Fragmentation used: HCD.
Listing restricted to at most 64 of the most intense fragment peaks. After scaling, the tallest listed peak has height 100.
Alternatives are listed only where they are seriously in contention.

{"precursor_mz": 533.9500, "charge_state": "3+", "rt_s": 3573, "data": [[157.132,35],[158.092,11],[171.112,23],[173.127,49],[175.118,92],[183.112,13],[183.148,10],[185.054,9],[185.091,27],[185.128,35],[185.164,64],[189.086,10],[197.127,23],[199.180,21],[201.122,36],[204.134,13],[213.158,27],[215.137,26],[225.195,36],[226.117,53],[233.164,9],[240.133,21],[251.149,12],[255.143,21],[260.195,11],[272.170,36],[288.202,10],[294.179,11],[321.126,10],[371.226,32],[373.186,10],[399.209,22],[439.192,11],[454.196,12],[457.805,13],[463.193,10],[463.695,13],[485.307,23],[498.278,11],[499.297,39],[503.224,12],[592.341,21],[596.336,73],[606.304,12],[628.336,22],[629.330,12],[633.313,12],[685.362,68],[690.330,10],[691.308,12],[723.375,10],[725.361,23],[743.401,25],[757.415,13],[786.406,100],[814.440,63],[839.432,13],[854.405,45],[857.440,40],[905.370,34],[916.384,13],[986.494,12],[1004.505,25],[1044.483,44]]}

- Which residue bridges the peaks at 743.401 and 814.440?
  Spacing 71.039 -> alanine (A), residue mass 71.037.

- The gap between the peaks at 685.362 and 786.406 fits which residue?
  The gap is 101.044, which matches threonine (T), residue mass 101.048.

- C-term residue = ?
  Arginine, symbol R.

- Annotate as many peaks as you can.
  * 175.118 = y1 +R
* 272.170 = y2 +P
* 499.297 = y4 +NL
* 628.336 = y5 +E
* 685.362 = y6 +G
* 786.406 = y7 +T
* 857.440 = y8 +A
* 1004.505 = y9 +F
* 371.226 = b3 +KEL
* 596.336 = b5 +PQ
* 743.401 = b6 +F
* 814.440 = b7 +A
* 158.092 = y1-NH3
* 255.143 = y2-NH3
* 839.432 = y8-H2O
* 986.494 = y9-H2O
* 606.304 = y11-H2O++
* 240.133 = b2-H2O
* 399.209 = b7-NH3++
* 226.117 = internal-PQ
* 373.186 = internal-PQF

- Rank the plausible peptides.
  * KELPQFATGENLPR | 90%

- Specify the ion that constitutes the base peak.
  The peak at m/z 786.406 is assigned to y7, which represents the last 7 residues (TGENLPR), charge 1+.

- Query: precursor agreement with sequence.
  Referenced to the computed m/z of 533.9545, the error is -8.4 ppm.